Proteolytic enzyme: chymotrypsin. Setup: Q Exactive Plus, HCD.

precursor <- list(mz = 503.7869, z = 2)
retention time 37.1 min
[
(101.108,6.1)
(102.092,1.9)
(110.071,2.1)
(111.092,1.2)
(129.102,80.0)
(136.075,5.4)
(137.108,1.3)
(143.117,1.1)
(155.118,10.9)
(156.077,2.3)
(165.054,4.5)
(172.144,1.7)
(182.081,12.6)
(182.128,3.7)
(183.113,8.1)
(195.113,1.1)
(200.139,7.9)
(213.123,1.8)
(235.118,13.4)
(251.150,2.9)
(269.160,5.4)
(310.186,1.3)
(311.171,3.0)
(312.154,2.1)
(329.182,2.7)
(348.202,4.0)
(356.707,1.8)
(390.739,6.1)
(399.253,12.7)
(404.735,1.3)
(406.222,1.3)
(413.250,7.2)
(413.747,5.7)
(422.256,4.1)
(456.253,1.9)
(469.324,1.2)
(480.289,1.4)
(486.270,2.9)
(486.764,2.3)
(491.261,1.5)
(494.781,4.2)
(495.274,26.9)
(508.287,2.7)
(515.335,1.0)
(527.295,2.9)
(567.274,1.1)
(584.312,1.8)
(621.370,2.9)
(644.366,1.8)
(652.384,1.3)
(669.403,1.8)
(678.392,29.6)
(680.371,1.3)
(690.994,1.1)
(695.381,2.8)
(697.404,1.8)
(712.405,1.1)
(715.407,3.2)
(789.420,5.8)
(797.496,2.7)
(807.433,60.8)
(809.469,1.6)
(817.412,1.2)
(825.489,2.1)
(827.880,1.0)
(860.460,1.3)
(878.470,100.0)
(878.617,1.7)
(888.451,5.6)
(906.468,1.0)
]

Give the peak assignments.
mz,ion
101.108,a1
136.075,immonium Y
172.144,a2
182.081,y1
182.128,b2-H2O
183.113,b2-NH3
200.139,b2
311.171,b3-H2O
312.154,b3-NH3
329.182,b3
356.707,b7++
404.735,b8-NH3++
413.250,b8++
456.253,int. EGLR
491.261,y4-NH3
494.781,parent-H2O++
495.274,parent-NH3++
508.287,y4
621.370,y5
678.392,y6
695.381,b7-NH3
712.405,b7
789.420,y7-H2O
797.496,a8
807.433,y7
825.489,b8
860.460,y8-H2O
878.470,y8

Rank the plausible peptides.
1) KAEGLRGIY: 99%

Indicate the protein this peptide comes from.
Mitochondrial 2-oxoglutarate/malate carrier protein (SLC25A11, Q02978), residues 73 to 81.

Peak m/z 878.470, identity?
You are looking at y8 at m/z 878.470, which corresponds to the last 8 residues (AEGLRGIY), charge 1+.